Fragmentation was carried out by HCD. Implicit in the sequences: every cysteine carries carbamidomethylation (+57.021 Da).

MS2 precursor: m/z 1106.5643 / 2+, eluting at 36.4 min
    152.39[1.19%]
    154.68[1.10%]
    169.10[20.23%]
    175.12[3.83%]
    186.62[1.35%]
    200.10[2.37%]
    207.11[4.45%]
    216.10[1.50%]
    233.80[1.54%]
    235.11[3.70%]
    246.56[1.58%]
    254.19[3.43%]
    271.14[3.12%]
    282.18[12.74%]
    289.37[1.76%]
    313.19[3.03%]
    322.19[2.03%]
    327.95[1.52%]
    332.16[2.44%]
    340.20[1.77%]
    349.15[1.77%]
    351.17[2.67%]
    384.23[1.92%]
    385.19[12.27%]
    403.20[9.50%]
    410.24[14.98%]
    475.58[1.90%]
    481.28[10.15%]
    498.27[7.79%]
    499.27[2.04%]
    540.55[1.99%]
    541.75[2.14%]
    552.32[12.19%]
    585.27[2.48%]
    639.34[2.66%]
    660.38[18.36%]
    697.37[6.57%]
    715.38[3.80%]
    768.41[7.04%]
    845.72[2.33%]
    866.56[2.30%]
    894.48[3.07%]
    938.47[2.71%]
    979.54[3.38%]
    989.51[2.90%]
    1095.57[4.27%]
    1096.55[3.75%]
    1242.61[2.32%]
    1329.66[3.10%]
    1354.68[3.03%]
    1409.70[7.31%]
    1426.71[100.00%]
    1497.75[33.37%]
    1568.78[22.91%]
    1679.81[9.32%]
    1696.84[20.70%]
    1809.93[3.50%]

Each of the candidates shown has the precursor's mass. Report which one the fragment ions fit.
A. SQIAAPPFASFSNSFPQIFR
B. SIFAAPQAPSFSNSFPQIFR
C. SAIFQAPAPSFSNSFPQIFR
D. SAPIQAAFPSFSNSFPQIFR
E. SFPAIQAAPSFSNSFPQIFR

Result: E, SFPAIQAAPSFSNSFPQIFR.

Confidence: firm, 99%
Assignments: 169.10 internal PA; 175.12 y1; 200.10 internal QA; 207.11 a2; 235.11 b2; 271.14 internal QAA; 282.18 internal PAI; 313.19 internal AIQ; 322.19 y2; 332.16 b3; 349.15 internal FSN; 384.23 internal AIQA; 385.19 b4-H2O; 403.20 b4; 410.24 internal PAIQ; 481.28 internal PAIQA; 498.27 b5-H2O; 552.32 internal PAIQAA; 660.38 y5; 697.37 b7-H2O; 715.38 b7; 768.41 b8-H2O; 894.48 y7; 989.51 y18²⁺; 1095.57 y9; 1242.61 y10; 1329.66 y11; 1409.70 y12-NH3; 1426.71 y12; 1497.75 y13; 1568.78 y14; 1679.81 y15-NH3; 1696.84 y15; 1809.93 y16